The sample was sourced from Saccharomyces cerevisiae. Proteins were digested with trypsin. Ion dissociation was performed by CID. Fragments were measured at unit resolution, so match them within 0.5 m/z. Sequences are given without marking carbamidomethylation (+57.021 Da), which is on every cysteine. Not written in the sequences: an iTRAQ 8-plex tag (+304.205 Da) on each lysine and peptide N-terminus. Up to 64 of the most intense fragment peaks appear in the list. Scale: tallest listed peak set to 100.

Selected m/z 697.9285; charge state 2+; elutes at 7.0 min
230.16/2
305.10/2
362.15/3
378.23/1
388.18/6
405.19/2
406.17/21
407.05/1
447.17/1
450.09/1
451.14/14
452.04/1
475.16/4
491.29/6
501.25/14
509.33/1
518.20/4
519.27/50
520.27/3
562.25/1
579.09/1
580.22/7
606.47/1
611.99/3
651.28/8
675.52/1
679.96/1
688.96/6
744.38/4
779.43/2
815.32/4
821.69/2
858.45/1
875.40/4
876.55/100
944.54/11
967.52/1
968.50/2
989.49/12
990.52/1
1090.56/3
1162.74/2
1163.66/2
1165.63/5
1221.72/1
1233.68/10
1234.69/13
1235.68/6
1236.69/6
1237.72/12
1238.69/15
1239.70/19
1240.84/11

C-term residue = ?
Lysine, written K.

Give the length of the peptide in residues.
A total of 7 residues.

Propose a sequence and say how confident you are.
TIPQAEK [near certain, 99%]

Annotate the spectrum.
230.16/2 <?>
305.10/2 <?>
362.15/3 <?>
378.23/1 <a1>
388.18/6 <?>
405.19/2 <?>
406.17/21 <b1>
407.05/1 <b1 13C>
447.17/1 <?>
450.09/1 <?>
451.14/14 <y1>
452.04/1 <y1 13C>
475.16/4 <?>
491.29/6 <a2>
501.25/14 <b2-H2O>
509.33/1 <?>
518.20/4 <?>
519.27/50 <b2>
520.27/3 <b2 13C>
562.25/1 <?>
579.09/1 <?>
580.22/7 <y2>
606.47/1 <?>
611.99/3 <?>
651.28/8 <y3>
675.52/1 <?>
679.96/1 <?>
688.96/6 <parent-H2O++>
744.38/4 <b4>
779.43/2 <?>
815.32/4 <b5>
821.69/2 <?>
858.45/1 <y5-H2O>
875.40/4 <?>
876.55/100 <y5>
944.54/11 <b6>
967.52/1 <?>
968.50/2 <?>
989.49/12 <y6>
990.52/1 <y6 13C>
1090.56/3 <?>
1162.74/2 <?>
1163.66/2 <?>
1165.63/5 <?>
1221.72/1 <?>
1233.68/10 <?>
1234.69/13 <?>
1235.68/6 <?>
1236.69/6 <?>
1237.72/12 <?>
1238.69/15 <?>
1239.70/19 <?>
1240.84/11 <?>

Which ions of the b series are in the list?
b1, b2, b4, b5 and b6.